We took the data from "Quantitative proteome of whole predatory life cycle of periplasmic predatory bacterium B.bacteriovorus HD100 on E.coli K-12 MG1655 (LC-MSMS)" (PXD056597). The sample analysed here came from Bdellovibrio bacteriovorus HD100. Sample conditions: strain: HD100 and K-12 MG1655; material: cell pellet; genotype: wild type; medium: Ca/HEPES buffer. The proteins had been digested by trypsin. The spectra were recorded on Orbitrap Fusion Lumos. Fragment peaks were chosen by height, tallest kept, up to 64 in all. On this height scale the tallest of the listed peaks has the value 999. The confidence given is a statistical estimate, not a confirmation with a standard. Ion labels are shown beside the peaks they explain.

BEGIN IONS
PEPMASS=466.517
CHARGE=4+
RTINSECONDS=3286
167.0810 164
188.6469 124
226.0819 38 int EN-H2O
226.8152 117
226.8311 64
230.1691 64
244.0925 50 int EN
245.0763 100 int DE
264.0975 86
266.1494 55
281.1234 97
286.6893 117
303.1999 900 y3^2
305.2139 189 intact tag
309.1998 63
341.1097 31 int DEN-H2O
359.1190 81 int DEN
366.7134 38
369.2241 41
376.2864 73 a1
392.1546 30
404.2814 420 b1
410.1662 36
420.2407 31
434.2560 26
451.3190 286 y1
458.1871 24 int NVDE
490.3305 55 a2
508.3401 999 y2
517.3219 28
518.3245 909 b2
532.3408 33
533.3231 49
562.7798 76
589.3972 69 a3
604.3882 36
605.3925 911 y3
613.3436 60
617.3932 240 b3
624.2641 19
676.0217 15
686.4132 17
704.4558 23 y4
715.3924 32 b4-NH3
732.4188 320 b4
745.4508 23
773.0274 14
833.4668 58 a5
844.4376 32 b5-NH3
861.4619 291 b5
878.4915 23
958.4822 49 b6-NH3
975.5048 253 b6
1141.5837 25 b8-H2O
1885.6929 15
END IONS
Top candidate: [+304.2071]-VNVDENPSVPGK[+304.2071]
Confidence in the match: 0.99
Intensity explained: 81%
Bond coverage: 10 of 11
From protein: Thioredoxin (B9G79_06925, A0A1Z3N778)
Location: 59-70
Organism: Bdellovibrio bacteriovorus
Observed mass: 1862.039 Da